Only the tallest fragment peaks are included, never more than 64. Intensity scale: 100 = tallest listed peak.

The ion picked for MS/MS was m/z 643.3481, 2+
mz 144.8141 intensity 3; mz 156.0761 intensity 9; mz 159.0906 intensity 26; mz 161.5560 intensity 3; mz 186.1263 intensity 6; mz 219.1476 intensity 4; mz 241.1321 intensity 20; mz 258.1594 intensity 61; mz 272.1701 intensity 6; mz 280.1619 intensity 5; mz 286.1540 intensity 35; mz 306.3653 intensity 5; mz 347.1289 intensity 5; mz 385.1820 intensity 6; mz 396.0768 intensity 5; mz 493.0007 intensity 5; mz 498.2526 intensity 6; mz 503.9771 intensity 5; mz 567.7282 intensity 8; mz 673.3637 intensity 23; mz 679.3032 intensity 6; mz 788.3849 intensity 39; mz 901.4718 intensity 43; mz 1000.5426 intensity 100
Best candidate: WVVIDSSINPR (prob. 99%)
PTMs: none
Theoretical neutral mass: 1284.6826 Da
Error: -0.8 ppm
Source protein: Acetyl-CoA carboxylase 1 (ACACA, Q13085)
Organism: Homo sapiens
Measured neutral mass: 1284.682 Da
Cleavage: one end was not made by the enzyme
Explained peaks:
m/z 272.17: y2
m/z 673.36: y6
m/z 788.38: y7
m/z 901.47: y8
m/z 1000.54: y9
m/z 286.15: b2
m/z 258.16: a2
m/z 159.09: Imm-W

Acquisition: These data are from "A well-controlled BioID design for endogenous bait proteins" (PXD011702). Species of origin: Homo sapiens. Sample details: strain: HCT116; material: cells; treatment: doxorubicin and biotin; dose: doxorubicin 1 µM; biotin 50 µM; time: 24 h; medium: McCoy's 5A with dialyzed FBS; extract: streptavidin enrichment of biotinylated proteins. The proteins had been digested by trypsin. Data were collected on Q Exactive. Fragment peaks have been charge-reduced to 1+ wherever their charge could be determined.